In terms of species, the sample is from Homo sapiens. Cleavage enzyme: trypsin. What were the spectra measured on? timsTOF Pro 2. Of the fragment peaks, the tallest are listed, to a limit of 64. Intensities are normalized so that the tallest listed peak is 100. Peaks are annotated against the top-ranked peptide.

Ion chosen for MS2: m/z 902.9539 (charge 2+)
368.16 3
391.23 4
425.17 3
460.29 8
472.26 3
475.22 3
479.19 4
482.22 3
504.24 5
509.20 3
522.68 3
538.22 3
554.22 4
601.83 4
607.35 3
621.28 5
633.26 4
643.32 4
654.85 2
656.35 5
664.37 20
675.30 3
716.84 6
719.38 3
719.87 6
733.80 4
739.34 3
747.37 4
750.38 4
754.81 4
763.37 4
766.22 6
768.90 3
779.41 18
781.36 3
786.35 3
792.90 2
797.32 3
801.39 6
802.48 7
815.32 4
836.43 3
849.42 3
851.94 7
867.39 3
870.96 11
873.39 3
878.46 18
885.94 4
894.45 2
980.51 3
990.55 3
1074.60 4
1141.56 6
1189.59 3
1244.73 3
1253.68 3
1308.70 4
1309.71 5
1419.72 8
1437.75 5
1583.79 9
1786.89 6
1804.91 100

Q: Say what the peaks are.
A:
460.29	y4
607.35	y5 +F
664.37	y6 +G
779.41	y7 +D
878.46	y8 +V
1308.70	y12
654.85	y12²⁺
1437.75	y13 +E
719.38	y13²⁺
368.16	b3 +GFY
554.22	b5 +EG
1419.72	y13-H2O
1583.79	y14-NH3
479.19	b4-H2O
894.45	p-NH3²⁺
475.22	internal-M[+15.9949]LVD
1309.71	y12 isotope

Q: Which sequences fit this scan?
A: GFYEGIM[+15.9949]LVDGFKGQK, 99%

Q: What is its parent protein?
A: Leucine--tRNA ligase, cytoplasmic (LARS1, Q9P2J5), residues 471 to 486.

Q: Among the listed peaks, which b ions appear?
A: b3 and b5.

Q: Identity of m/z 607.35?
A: You are looking at y5 at m/z 607.35, which corresponds to the last 5 residues (FKGQK), charge 1+.